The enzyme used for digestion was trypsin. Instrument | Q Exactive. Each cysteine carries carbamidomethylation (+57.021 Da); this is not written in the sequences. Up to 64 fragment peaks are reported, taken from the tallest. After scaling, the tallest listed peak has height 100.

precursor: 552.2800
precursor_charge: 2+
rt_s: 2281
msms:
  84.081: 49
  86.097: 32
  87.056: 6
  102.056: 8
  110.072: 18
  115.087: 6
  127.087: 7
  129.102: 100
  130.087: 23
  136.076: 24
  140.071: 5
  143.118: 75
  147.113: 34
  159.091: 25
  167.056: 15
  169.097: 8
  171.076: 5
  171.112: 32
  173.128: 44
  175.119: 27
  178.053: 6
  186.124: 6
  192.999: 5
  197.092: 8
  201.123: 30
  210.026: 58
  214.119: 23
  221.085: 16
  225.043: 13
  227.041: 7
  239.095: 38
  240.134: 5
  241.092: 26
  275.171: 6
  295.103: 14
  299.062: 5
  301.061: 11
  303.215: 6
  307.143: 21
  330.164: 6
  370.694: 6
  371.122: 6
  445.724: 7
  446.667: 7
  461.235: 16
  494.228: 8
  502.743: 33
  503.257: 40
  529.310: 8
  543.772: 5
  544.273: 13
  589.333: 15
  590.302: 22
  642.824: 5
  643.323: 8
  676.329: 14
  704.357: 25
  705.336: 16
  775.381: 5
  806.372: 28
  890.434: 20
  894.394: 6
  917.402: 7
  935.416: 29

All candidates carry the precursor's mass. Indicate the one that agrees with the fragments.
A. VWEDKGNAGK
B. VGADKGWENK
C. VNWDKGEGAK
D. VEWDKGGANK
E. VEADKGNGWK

Answer: C
Matched b and y ions stand at 3 for A, 2 for B, 10 for C, 2 for D and 2 for E.

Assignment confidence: 0.99
Matched peaks: immonium K-NH3 at 84.081, immonium N at 87.056, immonium E at 102.056, y1-H2O at 129.102, y1-NH3 at 130.087, y1 at 147.113, immonium W at 159.091, a2 at 186.124, b2-NH3 at 197.092, y2-NH3 at 201.123, b2 at 214.119, y3 at 275.171, y8²⁺ at 445.724, y5 at 461.235, y9-NH3²⁺ at 494.228, y9²⁺ at 502.743, y6 at 589.333, b5 at 643.323, y7 at 704.357, y8 at 890.434